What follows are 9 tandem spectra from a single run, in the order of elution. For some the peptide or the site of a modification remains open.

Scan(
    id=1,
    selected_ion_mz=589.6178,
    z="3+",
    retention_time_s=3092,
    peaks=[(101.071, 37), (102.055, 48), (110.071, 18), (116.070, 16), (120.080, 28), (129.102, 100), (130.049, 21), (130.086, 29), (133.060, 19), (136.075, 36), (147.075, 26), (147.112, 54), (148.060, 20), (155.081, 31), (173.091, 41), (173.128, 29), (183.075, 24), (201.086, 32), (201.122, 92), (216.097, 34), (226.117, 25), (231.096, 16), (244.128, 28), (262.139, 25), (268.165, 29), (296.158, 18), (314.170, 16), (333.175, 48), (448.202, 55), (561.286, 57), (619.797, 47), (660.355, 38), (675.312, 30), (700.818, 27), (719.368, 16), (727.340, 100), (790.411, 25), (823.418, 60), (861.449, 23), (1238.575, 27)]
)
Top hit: EAISQGDDKYVIDADK [99%]
Precursor error: -3.1 ppm | Bonds covered: 10 of 15 | Neutral mass: 1765.832 Da | Termini: one end was not made by the enzyme
Identified fragments:
147.11,y1
262.14,y2
333.18,y3
448.20,y4
561.29,y5
660.36,y6
823.42,y7
1238.58,y11
619.80,y11(2+)
727.34,y13(2+)
201.09,b2
314.17,b3
129.10,y1-H2O
130.09,y1-NH3
244.13,y2-H2O
675.31,y12-NH3(2+)
183.08,b2-H2O
296.16,b3-H2O
102.06,a1
173.09,a2
173.13,int IS-CO
201.12,int IS
216.10,int SQ
101.07,immonium Q
136.08,immonium Y

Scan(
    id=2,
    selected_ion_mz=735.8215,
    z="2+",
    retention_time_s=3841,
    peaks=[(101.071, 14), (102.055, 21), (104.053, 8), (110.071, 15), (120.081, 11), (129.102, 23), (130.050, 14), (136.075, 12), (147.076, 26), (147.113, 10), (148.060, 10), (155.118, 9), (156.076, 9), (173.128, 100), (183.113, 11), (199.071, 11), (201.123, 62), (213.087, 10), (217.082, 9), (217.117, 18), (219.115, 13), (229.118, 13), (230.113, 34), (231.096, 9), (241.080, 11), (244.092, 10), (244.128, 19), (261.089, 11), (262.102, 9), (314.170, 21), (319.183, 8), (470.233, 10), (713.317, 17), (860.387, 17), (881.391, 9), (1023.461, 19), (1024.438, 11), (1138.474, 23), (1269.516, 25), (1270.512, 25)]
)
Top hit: TVMDYFNEHADK picked at isotope +1 [99%]
Bonds covered: 7 of 11 | Neutral mass: 1469.628 Da (M+1 peak)
Identified fragments:
147.11,y1
470.23,y4
713.32,y6
860.39,y7
1023.46,y8
1138.47,y9
1269.52,y10
201.12,b2
129.10,y1-H2O
244.13,y2-H2O
183.11,b2-H2O
173.13,a2
244.09,int NE
102.06,immonium E
104.05,immonium M
110.07,immonium H
120.08,immonium F
136.08,immonium Y
1270.51,y10+i

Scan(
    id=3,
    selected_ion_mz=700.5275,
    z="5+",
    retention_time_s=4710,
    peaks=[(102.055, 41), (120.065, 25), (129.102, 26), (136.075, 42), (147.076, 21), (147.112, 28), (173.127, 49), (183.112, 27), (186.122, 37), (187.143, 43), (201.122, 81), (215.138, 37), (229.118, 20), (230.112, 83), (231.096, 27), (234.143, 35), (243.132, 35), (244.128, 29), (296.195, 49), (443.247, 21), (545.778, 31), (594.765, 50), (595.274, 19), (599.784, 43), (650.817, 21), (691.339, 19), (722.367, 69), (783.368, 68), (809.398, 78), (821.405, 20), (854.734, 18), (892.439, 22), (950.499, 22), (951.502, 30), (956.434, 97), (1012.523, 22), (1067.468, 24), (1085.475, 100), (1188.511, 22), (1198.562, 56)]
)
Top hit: no peptide assigned
Neutral mass: 3497.601 Da

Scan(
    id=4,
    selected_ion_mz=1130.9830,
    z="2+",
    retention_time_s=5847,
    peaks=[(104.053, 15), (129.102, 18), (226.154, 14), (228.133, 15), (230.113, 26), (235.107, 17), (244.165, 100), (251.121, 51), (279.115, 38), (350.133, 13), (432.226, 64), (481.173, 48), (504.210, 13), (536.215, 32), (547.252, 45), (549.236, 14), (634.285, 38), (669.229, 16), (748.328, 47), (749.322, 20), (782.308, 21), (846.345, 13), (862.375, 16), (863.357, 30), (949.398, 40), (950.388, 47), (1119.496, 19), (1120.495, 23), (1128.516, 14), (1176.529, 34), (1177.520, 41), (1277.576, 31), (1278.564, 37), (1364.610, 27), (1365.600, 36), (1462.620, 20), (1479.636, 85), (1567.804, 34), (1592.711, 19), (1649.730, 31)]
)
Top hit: MFSDMGLNSTGGLSN(deam)NSN(deam)GMPK [70%]; alternatively MFSDMGLNSTGGLSNN(deam)SN(deam)GMPK [15%]; alternatively MFSDMGLN(deam)STGGLSNNSN(deam)GMPK [5%]
These differ only in where the modification sits.
Neutral mass: 2259.951 Da
Identified fragments for the first candidate:
244.17,y2
432.23,y4
547.25,y5
634.29,y6
748.33,y7
863.36,y8
950.39,y9
1120.50,y11
1177.52,y12
1278.56,y13
1365.60,y14
1479.64,y15
1592.71,y16
1649.73,y17
279.12,b2
481.17,b4
669.23,b6
782.31,b7
129.10,y1-H2O
226.15,y2-H2O
846.35,y8-NH3
1462.62,y15-NH3
251.12,a2
228.13,int LN
235.11,int FS
350.13,int FSD
104.05,immonium M

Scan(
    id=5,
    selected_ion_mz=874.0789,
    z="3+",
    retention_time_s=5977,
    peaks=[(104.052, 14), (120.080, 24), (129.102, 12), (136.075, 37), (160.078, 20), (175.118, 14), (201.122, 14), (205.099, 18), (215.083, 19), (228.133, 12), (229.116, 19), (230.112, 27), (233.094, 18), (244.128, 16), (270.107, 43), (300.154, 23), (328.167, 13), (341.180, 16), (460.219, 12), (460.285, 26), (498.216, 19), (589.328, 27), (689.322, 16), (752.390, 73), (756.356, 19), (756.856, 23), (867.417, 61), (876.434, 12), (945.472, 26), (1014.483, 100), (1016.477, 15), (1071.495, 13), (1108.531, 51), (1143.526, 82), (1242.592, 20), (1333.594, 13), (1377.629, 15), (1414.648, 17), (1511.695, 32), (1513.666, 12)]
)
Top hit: MTLNIDKEYPGDVEFDYETIAR picked at isotope +1 [99%]
Bonds covered: 13 of 21 | Neutral mass: 2619.215 Da (M+1 peak)
Identified fragments:
175.12,y1
460.29,y4
589.33,y5
752.39,y6
867.42,y7
1014.48,y8
1143.53,y9
1242.59,y10
1414.65,y12
1511.70,y13
756.36,y13(2+)
233.09,b2
460.22,b4
945.47,b8
1108.53,b9
1377.63,b12
689.32,b12(2+)
1071.50,y18-H2O(2+)
215.08,b2-H2O
328.17,b3-H2O
205.10,a2
201.12,int ID-CO
228.13,int LN
229.12,int ID
244.13,int DK
270.11,int PGD
498.22,int PGDVE
104.05,immonium M
120.08,immonium F
136.08,immonium Y
756.86,y13(2+)+i

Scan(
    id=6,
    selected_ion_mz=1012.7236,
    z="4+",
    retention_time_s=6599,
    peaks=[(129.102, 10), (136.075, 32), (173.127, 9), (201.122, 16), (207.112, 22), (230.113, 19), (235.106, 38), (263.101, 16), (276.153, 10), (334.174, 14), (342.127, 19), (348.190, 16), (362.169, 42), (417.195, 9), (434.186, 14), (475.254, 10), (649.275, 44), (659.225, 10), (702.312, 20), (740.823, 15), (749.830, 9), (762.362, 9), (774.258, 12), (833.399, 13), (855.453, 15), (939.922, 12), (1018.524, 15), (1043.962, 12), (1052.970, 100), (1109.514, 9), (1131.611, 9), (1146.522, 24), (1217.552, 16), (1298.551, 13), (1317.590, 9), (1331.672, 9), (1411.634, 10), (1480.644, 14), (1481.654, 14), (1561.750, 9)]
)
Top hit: AYIYNDEKGEDISITDIPEDMADDAELYHTELVEK picked at isotope +3 [90%]
Bonds covered: 15 of 34 | Neutral mass: 4046.865 Da (M+3 peak)
Identified fragments:
276.15,y2
855.45,y7
1018.52,y8
1131.61,y9
1331.67,y11
1561.75,y13
939.92,y16(2+)
1052.97,y18(2+)
702.31,y18(3+)
1109.51,y19(2+)
1217.55,y21(2+)
1317.59,y23(2+)
235.11,b2
348.19,b3
1298.55,b11
1411.63,b12
749.83,b13(2+)
129.10,y1-H2O
1043.96,y18-H2O(2+)
1480.64,b13-H2O
1481.65,b13-NH3
740.82,b13-H2O(2+)
207.11,a2
173.13,int IS-CO
201.12,int IS
342.13,int PED
417.20,int SITD
136.08,immonium Y

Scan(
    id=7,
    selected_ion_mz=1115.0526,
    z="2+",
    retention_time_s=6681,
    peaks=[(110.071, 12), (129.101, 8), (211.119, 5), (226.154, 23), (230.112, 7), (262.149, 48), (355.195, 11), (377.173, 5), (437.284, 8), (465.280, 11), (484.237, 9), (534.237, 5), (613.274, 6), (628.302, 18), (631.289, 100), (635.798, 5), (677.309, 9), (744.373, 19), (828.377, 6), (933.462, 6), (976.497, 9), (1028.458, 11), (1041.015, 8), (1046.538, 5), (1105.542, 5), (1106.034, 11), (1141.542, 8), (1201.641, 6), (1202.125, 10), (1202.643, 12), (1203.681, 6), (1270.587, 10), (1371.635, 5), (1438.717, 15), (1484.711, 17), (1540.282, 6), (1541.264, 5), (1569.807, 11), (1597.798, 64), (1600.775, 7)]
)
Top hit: NRLEDAEAELETLLPKEEE picked at isotope +1 [99%]
Bonds covered: 11 of 18 | Neutral mass: 2228.091 Da (M+1 peak)
Identified fragments:
534.24,y4
631.29,y5
744.37,y6
1600.78,y14
628.30,b5
828.38,b7
1028.46,b9
1141.54,b10
1270.59,b11
635.80,b11(2+)
1371.64,b12
1484.71,b13
1597.80,b14
976.50,b17(2+)
1041.02,b18(2+)
613.27,y5-H2O
677.31,b12-H2O(2+)
1569.81,a14
1105.54,precursor-H2O(2+)
1106.03,precursor-NH3(2+)
226.15,int PK
355.20,int PKE
484.24,int PKEE

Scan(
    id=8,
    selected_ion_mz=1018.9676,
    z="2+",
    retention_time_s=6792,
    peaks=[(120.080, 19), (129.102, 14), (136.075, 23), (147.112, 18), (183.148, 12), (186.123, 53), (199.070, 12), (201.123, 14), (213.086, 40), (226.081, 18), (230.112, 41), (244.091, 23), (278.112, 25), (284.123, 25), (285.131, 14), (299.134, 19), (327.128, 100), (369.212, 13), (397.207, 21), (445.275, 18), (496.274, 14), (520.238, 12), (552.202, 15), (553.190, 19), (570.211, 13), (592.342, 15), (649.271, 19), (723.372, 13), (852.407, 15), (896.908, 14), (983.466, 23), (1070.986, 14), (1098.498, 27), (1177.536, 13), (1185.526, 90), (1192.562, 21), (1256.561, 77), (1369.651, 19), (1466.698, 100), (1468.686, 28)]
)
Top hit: ENPDNPLASDMEMFNAIK picked at isotope +1 [90%]
Bonds covered: 11 of 17 | Neutral mass: 2035.921 Da (M+1 peak)
Identified fragments:
147.11,y1
445.28,y4
592.34,y5
723.37,y6
983.47,y8
1098.50,y9
1185.53,y10
1256.56,y11
1369.65,y12
1466.70,y13
896.91,y16(2+)
244.09,b2
570.21,b5
129.10,y1-H2O
226.08,b2-H2O
552.20,b5-H2O
553.19,b5-NH3
213.09,int PD
327.13,int NPD
369.21,int PLAS
120.08,immonium F

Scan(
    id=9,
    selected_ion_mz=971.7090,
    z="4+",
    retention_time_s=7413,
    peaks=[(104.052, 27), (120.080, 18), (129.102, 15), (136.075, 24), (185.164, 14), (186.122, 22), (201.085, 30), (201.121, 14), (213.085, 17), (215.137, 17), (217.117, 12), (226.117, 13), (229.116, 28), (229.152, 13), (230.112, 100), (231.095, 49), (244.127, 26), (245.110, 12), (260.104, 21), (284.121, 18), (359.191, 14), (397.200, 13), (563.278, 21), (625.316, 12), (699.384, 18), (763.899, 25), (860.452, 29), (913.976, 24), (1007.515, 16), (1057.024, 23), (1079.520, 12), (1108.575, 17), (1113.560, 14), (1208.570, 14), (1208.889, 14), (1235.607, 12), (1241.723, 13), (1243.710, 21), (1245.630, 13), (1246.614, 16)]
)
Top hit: MQEM(ox)LDYMDKLN(deam)ELGTEGIEPLAHTFPVENVFR [45%]; alternatively MQEMLDYM(ox)DKLN(deam)ELGTEGIEPLAHTFPVENVFR [40%]
These differ only in where the modification sits.
Neutral mass: 3882.807 Da
Identified fragments for the first candidate:
860.45,y7
1007.52,y8
1108.58,y9
1245.63,y10
763.90,y13(2+)
1057.02,y19(2+)
1113.56,y20(2+)
1235.61,y22(2+)
1208.89,y31(3+)
260.10,b2
397.20,int GIEP
104.05,immonium M
120.08,immonium F
136.08,immonium Y

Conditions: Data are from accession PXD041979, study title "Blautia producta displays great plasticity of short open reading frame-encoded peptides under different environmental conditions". Organism(s): Blautia producta ATCC 27340 = DSM 2950. Cells were lysed by freeze-thaw in guanidine buffer. Large proteins were depleted by ACN precipitation with NaCl/TFA (acidic) or TEAB (basic). Samples were trypsin-digested for bottom-up C18 nanoLC-MS/MS (Q Exactive Plus, DDA HCD) or run intact by top-down C4 LC-FAIMS-MS/MS (Orbitrap Fusion Lumos). Experimental condition: strain: DSM 2950; genome: CP039126; material: cells; time: exponential phase; medium: YCFA; extract: low-molecular-weight fraction, basic depletion (ACN/TEAB). Enzyme: trypsin. The fragments were produced by HCD.